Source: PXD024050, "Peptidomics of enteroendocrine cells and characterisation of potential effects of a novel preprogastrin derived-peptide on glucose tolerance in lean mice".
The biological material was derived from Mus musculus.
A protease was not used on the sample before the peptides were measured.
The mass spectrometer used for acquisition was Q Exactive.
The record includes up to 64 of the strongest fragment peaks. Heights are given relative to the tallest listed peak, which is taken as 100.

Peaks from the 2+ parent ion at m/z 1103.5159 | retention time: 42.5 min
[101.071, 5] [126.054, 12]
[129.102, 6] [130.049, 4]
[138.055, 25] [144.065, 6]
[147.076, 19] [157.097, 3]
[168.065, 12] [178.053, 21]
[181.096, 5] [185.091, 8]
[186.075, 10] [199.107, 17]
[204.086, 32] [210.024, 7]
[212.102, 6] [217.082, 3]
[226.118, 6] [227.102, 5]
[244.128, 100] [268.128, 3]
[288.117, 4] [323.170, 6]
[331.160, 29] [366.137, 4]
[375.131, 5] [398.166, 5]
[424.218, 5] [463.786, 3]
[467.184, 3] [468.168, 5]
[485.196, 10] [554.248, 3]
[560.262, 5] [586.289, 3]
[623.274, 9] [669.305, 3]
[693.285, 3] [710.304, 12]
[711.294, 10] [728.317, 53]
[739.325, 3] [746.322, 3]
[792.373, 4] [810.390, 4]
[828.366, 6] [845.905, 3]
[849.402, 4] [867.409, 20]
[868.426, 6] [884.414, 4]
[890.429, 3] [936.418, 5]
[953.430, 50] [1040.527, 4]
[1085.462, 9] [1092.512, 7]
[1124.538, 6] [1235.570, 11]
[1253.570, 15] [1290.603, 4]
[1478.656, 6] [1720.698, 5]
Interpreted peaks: {"101.07": "immonium Q", "130.05": "y1-NH3", "147.08": "y1", "157.10": "int SP-CO", "181.10": "int TP-H2O", "185.09": "int SP", "199.11": "int TP", "212.10": "int PN", "217.08": "int ES", "226.12": "y2-H2O", "227.10": "y2-NH3", "244.13": "y2", "268.13": "b3-H2O", "323.17": "int PPQ", "331.16": "y3", "398.17": "int PNGE", "424.22": "int TPPQ", "485.20": "int PNGES", "623.27": "int PQPNGE", "710.30": "y7-H2O", "711.29": "y7-NH3", "728.32": "y7", "792.37": "b8-H2O", "810.39": "b8", "849.40": "b9-H2O", "867.41": "b9", "953.43": "y9", "1124.54": "b12", "1235.57": "b13-H2O"}
Call: STPTPPQTGGSLEPQPNGESPQ
Assignment confidence: strong
Formula: C92H144N26O37 | Theoretical neutral mass: 2205.0186 Da | Error: -0.6 ppm | Intensity explained: 62% | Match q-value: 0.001 | From protein: Eukaryotic translation initiation factor 4 gamma 1 (Eif4g1, Q6NZJ6) | Protein positions: 211-232 | Taxon: Mus musculus | Neutral mass: 2205.017 Da | Order taken from the database: S1-T8, G10-L12, P14-Q15, P16-E19